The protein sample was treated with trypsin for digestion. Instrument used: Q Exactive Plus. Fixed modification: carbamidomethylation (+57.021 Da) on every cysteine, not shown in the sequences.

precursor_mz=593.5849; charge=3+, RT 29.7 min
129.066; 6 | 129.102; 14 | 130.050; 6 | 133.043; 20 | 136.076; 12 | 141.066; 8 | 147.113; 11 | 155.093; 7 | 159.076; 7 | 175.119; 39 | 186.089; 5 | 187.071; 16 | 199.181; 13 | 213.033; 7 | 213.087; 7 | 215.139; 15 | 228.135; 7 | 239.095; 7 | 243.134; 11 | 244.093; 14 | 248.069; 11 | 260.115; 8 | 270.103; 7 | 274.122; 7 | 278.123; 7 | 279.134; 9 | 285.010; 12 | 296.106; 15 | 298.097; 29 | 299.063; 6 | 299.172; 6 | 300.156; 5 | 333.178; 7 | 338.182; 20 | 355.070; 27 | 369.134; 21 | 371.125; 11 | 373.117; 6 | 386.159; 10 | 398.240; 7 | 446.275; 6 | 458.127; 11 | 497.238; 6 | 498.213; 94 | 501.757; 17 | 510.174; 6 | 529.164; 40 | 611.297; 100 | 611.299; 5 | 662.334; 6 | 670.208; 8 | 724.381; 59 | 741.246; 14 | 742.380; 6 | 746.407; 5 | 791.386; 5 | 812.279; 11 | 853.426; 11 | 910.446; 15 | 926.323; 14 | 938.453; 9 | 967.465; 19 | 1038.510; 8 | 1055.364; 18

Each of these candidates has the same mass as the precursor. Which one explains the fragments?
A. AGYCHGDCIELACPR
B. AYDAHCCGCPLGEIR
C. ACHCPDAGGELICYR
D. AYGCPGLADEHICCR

C: ACHCPDAGGELICYR.

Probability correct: 99%
Peak identities: 175.119 is y1+, 338.182 is y2+, 498.213 is y3+, 611.297 is y4+, 724.381 is y5+, 853.426 is y6+, 910.446 is y7+, 967.465 is y8+, 1038.510 is y9+, 369.134 is b3+, 529.164 is b4+, 741.246 is b6+, 371.125 is b6++, 812.279 is b7+, 926.323 is b9+, 1055.364 is b10+, 129.066 is internal AG, 159.076 is internal DA-CO, 186.089 is internal AGG, 187.071 is internal DA, 213.087 is internal PD, 215.139 is internal EL-CO, 243.134 is internal EL, 244.093 is internal DAG, 270.103 is internal CH-CO, 274.122 is internal IC, 298.097 is internal CH, 300.156 is internal GEL, 373.117 is internal CPD, 458.127 is internal CHC, 510.174 is internal HCPD, 133.043 is imm C(cam), 136.076 is imm Y